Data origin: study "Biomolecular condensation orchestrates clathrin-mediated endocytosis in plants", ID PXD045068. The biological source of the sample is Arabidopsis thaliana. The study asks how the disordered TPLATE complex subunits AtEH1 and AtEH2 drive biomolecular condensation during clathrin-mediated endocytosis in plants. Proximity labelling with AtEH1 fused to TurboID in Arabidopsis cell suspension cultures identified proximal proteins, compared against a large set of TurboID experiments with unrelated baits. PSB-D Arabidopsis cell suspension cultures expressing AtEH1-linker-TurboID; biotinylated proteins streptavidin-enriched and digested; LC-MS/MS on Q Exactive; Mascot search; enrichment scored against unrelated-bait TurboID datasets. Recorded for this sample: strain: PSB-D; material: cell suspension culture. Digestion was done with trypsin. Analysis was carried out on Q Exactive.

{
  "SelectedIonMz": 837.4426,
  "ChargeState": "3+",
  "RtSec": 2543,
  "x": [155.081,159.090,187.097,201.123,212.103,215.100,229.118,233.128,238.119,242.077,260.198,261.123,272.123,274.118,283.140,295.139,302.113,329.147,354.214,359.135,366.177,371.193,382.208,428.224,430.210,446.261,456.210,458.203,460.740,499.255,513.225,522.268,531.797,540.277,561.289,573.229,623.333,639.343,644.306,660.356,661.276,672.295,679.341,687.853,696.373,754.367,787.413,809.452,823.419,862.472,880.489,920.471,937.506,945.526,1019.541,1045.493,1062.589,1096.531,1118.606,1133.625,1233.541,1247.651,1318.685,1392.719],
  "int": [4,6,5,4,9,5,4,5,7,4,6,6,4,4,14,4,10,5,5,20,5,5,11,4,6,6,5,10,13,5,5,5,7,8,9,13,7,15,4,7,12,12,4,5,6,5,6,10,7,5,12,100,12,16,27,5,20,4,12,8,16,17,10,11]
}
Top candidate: PNAVSAVGLAGPGTAEVVPYVDADLK
Reliability: near certain
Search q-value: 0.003
Neutral mass: 2509.306 Da
Residues whose order the peaks leave open: P1-N2, S5-A6, P12-T14, A23-D24, L25-K26
Identified fragments:
* 155.08 = internal-GP
* 201.12 = internal-EV-CO
* 212.10 = b2
* 215.10 = internal-VD
* 229.12 = internal-EV
* 233.13 = internal-PY-CO
* 260.20 = y2
* 261.12 = internal-PY
* 283.14 = b3
* 354.21 = a4
* 382.21 = b4
* 446.26 = y4
* 456.21 = internal-PGTAE
* 460.74 = y8++
* 522.27 = b6-H2O
* 540.28 = b6
* 561.29 = y5
* 639.34 = b7
* 660.36 = y6
* 679.34 = b8-NH3
* 696.37 = b8
* 787.41 = y15++
* 809.45 = b9
* 823.42 = y7
* 862.47 = b10-H2O
* 880.49 = b10
* 920.47 = y8
* 937.51 = b11
* 1019.54 = y9
* 1118.61 = y10
* 1247.65 = y11
* 1318.69 = y12
* 1392.72 = b16